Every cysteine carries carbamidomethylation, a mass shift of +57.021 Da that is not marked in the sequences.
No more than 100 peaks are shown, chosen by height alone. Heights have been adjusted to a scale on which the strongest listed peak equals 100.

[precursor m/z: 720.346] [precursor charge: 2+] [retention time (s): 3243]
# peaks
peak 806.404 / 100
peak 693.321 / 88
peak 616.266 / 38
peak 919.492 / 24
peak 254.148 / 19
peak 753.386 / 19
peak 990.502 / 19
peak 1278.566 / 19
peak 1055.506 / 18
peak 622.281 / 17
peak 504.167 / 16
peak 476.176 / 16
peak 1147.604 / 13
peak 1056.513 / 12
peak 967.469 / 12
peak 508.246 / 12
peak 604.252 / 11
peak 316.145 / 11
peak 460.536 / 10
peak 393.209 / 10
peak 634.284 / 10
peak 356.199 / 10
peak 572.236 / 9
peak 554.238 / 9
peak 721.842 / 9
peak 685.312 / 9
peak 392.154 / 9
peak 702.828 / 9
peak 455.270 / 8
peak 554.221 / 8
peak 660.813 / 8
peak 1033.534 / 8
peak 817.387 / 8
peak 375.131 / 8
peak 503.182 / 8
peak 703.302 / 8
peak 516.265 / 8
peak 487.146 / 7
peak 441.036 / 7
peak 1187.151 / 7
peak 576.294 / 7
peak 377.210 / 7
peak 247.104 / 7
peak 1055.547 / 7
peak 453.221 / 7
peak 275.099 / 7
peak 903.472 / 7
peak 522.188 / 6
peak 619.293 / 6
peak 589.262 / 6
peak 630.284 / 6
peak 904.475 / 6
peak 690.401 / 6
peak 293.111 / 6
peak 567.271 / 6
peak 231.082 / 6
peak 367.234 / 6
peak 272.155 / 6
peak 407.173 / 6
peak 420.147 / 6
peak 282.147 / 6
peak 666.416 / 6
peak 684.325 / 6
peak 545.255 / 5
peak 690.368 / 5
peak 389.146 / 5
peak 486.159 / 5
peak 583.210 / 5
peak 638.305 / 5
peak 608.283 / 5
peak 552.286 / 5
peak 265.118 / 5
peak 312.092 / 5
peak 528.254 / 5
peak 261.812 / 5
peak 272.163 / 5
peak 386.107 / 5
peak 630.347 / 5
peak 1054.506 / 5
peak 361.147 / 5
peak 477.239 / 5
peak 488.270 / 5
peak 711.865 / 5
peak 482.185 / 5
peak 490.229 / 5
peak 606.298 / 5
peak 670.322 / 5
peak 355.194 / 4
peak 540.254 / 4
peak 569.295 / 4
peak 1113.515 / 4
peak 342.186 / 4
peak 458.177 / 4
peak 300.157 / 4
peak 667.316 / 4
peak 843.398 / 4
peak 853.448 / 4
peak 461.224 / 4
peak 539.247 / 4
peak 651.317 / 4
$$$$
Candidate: EYNNLLANMETK - 99%
Chemical formula: C61H98N16O22S
Monoisotopic mass: 1438.6762 Da
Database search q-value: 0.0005
Observed mass: 1438.677 Da
Fragment assignments:
806.404	y7
693.321	y6
616.266	b5-H2O
919.492	y8
622.281	y5
504.167	b4-NH3
508.246	y4
634.284	b5
392.154	YNN internal
1033.534	y9
375.131	NME internal
503.182	b4-H2O
377.210	y3
275.099	b2-H2O
293.111	b2
389.146	b3-H2O
265.118	a2
490.229	y4-H2O
Another precursor seems to contribute: AVTISDVITSM[Oxidation]ASK (2+, m/z 719.88): b3 272.163, y5 539.247, y7 753.386, y9 967.469, y10 1054.506

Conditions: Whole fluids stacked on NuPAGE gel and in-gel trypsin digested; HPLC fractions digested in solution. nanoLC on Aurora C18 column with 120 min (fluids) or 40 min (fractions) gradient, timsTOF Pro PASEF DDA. Digestion was done with trypsin. Instrument = timsTOF Pro.